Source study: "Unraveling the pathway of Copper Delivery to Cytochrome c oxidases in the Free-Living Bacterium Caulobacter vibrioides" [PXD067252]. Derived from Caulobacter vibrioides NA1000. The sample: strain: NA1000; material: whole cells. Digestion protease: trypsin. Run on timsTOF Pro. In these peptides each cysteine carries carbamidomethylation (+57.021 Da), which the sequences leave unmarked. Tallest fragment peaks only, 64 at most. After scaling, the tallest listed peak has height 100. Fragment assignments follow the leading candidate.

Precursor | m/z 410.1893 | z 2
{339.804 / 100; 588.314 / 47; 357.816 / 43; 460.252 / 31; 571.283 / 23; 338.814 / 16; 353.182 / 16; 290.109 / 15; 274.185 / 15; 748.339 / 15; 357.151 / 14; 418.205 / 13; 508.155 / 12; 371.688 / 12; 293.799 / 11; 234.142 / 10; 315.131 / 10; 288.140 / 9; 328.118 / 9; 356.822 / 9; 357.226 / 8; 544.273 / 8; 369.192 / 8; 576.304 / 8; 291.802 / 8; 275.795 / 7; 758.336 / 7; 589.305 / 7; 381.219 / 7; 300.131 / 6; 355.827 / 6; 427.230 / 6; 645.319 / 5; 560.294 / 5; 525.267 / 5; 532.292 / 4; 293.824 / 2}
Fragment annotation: 274.185 [y2 +VR], 460.252 [y4 +GE], 588.314 [y5 +Q], 748.339 [y6 +C], 571.283 [y5-NH3], 315.131 [int(QGE)]
Best match: ACQGEVR, very likely, 90%
Modifications: only the fixed ones
Share of listed intensity explained: 26%
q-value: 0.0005
From protein: Histidinol-phosphate aminotransferase 1 (hisC1, Q9A671)
Taxon: Caulobacter vibrioides
Precursor neutral mass: 818.364 Da